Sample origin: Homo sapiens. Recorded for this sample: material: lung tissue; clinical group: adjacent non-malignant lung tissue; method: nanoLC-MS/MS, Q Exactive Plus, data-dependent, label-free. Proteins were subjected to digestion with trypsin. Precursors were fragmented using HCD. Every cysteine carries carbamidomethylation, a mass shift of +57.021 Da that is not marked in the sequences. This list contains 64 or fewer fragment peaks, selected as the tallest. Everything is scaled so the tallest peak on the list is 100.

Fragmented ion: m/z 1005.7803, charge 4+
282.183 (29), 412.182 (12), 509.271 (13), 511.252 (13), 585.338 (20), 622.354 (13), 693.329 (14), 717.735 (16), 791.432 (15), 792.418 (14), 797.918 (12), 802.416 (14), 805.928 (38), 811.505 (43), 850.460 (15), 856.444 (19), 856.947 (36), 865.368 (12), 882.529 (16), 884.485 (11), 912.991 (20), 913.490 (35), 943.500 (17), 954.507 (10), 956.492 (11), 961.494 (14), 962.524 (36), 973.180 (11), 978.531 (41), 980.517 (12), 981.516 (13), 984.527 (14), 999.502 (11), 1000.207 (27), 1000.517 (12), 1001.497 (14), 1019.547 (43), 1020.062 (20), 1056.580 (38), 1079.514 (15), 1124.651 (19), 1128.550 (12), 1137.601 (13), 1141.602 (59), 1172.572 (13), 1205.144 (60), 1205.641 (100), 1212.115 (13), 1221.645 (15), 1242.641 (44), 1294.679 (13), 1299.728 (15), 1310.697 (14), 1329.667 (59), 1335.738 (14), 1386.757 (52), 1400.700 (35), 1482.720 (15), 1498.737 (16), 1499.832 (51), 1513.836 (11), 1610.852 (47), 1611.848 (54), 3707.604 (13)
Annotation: 509.27 is y4 | 622.35 is y5 +L | 850.46 is y7 +DI | 978.53 is y8 +Q | 1141.60 is y9 +Y | 1242.64 is y10 +T | 1329.67 is y11 +S | 1400.70 is y12 +A | 1610.85 is y14 +PL | 805.93 is y14²⁺ | 943.50 is b9 | 1056.58 is b10 +L | 1299.73 is b12 +KN(deam) | 791.43 is b15²⁺ +PNA | 856.95 is b16²⁺ +M | 913.49 is b17²⁺ +L | 1205.64 is b22²⁺ | 1310.70 is b24²⁺ +PL | 961.49 is y8-NH3 | 954.51 is b18-NH3²⁺ | 282.18 is int. IPA | 1611.85 is y14+i
Top hit: RIPADTFAALKN(deam)PNAMLVNLEEPLASTYQDILYQAK - 50%; RIPADTFAALKNPNAMLVNLEEPLASTYQDILYQAK with an M+1 precursor - 25%; RIPADTFAALKNPN(deam)AMLVNLEEPLASTYQDILYQAK - 15%
Taxon: Homo sapiens